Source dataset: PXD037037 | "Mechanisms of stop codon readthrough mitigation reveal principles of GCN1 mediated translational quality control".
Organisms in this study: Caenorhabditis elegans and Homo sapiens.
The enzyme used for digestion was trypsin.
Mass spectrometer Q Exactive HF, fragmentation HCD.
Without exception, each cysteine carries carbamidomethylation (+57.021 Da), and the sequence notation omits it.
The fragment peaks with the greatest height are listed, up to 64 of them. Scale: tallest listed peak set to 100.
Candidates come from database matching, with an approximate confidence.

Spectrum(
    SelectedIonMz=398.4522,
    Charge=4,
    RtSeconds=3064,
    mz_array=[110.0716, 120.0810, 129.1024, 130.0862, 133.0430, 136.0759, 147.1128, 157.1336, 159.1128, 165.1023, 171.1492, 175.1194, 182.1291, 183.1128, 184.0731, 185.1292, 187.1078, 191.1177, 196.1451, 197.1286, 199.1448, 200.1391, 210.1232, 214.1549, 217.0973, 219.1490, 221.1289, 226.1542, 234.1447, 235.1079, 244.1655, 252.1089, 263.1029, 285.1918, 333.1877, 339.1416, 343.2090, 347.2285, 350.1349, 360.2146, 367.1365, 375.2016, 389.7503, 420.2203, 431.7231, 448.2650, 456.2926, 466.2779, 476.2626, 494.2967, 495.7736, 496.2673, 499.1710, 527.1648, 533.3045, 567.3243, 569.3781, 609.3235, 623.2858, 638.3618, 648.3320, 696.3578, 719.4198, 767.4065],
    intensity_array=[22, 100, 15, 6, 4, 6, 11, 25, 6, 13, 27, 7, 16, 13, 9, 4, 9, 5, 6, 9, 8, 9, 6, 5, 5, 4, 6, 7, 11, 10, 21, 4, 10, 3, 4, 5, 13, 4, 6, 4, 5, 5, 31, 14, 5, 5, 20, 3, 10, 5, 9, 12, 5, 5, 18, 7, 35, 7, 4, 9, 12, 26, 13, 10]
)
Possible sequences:
* VVFCDGGHPALGHPK, 90%
Modified residues: only the fixed ones | Formula: C71H107N21O19S | Precursor mass error: +1.5 ppm | Bond coverage: 6 of 14 | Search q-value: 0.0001 | Protein match: Probable NADH dehydrogenase [ubiquinone] iron-sulfur protein 6, mitochondrial (nduf-6, Q19724) | Organism: Caenorhabditis elegans | Neutral mass: 1589.780 Da
Fragment assignments: 147.11 (y1), 244.17 (y2), 191.12 (y3^2), 719.42 (y7), 360.21 (y7^2), 623.29 (y12^2), 199.14 (b2), 129.10 (y1-H2O), 130.09 (y1-NH3), 226.15 (y2-H2O), 171.15 (a2), 252.11 (GGH internal), 367.14 (DGGH internal), 476.26 (PALGH internal), 110.07 (imm. H), 120.08 (imm. F), 133.04 (imm. C(cam))